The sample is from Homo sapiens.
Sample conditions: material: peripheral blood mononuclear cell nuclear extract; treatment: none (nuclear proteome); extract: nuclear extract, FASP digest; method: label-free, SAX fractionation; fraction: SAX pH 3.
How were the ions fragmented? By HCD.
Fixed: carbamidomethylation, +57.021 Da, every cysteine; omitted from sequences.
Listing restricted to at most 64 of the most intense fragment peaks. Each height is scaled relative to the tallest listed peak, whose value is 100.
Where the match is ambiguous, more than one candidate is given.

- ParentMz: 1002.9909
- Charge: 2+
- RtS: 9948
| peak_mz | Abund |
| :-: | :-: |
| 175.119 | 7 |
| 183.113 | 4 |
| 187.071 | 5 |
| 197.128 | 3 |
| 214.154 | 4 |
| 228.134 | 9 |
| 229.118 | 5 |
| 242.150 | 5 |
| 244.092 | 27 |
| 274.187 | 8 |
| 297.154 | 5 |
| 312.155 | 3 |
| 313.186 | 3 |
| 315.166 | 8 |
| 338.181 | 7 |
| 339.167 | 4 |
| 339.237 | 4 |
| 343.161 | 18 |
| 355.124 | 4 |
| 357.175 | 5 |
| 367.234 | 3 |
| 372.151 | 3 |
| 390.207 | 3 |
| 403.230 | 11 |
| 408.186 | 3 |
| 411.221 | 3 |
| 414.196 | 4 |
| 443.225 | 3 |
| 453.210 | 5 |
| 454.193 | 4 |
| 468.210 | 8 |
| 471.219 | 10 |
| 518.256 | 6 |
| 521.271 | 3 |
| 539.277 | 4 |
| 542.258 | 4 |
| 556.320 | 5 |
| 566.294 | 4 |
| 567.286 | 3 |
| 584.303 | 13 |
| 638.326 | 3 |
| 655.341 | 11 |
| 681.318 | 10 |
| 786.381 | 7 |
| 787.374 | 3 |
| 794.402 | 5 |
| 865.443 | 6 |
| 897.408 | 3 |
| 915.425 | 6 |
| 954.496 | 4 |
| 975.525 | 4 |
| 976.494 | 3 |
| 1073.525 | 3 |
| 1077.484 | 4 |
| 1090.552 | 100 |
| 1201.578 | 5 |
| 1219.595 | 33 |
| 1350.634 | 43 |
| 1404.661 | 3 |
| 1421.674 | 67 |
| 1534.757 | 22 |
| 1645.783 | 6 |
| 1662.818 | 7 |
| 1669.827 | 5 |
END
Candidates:
1. GGEVQIAMEPQALYDEVR (firm, 99%)
Modifications: none | Precursor mass error: +2.5 ppm | Cleavages seen: 14 of 17 | Neutral mass: 2003.967 Da
Annotation:
175.119  y1
187.071  int. GE
214.154  int. QI-CO
228.134  int. VQ
229.118  int. EV
242.150  int. QI
244.092  b3
274.187  y2
297.154  int. PQA
313.186  int. QIA
315.166  a4
339.167  int. EVQ-H2O
343.161  b4
357.175  int. EVQ
403.230  y3
414.196  int. GEVQ
443.225  a5
453.210  b5-H2O
454.193  b5-NH3
471.219  b5
518.256  y4
566.294  b6-H2O
584.303  b6
655.341  b7
681.318  y5
786.381  b8
794.402  y6
865.443  y7
897.408  b9-H2O
915.425  b9
1073.525  y9-NH3
1090.552  y9
1201.578  y10-H2O
1219.595  y10
1350.634  y11
1421.674  y12
1534.757  y13
1645.783  y14-NH3
1662.818  y14